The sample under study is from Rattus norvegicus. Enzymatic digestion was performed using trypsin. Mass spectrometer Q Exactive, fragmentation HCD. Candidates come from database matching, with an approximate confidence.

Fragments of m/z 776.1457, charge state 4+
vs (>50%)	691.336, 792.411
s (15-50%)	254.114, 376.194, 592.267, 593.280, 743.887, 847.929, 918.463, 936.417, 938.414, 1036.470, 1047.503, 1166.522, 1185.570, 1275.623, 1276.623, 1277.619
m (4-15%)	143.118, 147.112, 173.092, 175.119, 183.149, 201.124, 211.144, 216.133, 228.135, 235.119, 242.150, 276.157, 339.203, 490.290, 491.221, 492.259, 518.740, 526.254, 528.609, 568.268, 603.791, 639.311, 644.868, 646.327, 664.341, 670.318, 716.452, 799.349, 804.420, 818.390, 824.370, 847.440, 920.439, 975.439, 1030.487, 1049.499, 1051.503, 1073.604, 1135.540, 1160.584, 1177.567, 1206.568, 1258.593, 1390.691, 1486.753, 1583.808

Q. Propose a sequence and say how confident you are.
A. TALPHGTDNEVAALQPPLVQLHEGSSYTR
Confidence in the match: 99%

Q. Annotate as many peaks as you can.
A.
- 173.092: b2
- 175.119: y1
- 183.149: internal-LP-CO
- 211.144: internal-LP
- 228.135: internal-VQ
- 235.119: internal-PH
- 242.150: internal-LQ
- 339.203: internal-LQP
- 518.740: b10++
- 526.254: y4
- 528.609: y14+++
- 568.268: b11++
- 603.791: b12++
- 639.311: b13++
- 670.318: y6
- 743.887: y13++
- 792.411: y14++
- 799.349: y7
- 847.440: y15-H2O++
- 847.929: b17-H2O++
- 936.417: y8
- 1036.470: b10
- 1049.499: y9
- 1135.540: b11
- 1177.567: y10
- 1206.568: b12
- 1258.593: y11-H2O
- 1276.623: y11
- 1277.619: b13
- 1390.691: b14
- 1486.753: y13
- 1583.808: y14

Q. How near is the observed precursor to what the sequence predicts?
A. Calc. m/z 776.1467, error -1.3 ppm.

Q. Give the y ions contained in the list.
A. y1, y4, y6, y7, y8, y9, y10, y11, y13 and y14.

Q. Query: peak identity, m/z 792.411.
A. At m/z 792.411: y14++, corresponding to the last 14 residues (PPLVQLHEGSSYTR), charge 2+.

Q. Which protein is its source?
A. Collagen alpha-1(XVIII) chain (Col18a1, A0A8I6GLR1), residues 1514 to 1542.